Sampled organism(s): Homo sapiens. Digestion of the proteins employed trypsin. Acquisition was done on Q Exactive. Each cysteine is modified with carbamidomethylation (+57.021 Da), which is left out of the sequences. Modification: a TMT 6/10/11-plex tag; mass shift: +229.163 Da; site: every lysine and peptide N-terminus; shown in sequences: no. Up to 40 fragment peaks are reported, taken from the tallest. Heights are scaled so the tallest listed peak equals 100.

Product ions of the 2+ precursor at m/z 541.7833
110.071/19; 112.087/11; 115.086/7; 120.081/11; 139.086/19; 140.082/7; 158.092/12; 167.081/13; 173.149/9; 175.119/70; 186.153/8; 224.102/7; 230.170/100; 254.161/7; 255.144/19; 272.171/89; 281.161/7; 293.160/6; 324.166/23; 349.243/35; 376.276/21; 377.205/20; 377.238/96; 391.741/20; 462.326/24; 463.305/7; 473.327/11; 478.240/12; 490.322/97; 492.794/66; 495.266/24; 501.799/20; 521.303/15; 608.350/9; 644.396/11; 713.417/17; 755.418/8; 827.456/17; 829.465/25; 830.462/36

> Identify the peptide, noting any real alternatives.
FLPGS(ph)PR (99%)

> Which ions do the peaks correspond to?
230.17,cleaved tag
490.32,b2
377.24,b1
272.17,y2
175.12,y1
492.79,prec-H3PO4++
349.24,a1
462.33,a2
495.27,y5-H3PO4
255.14,y2-NH3
713.42,b5-H3PO4
158.09,y1-NH3
120.08,immonium F
644.40,b4
112.09,immonium R-NH3
608.35,y6-H3PO4
254.16,y2-H2O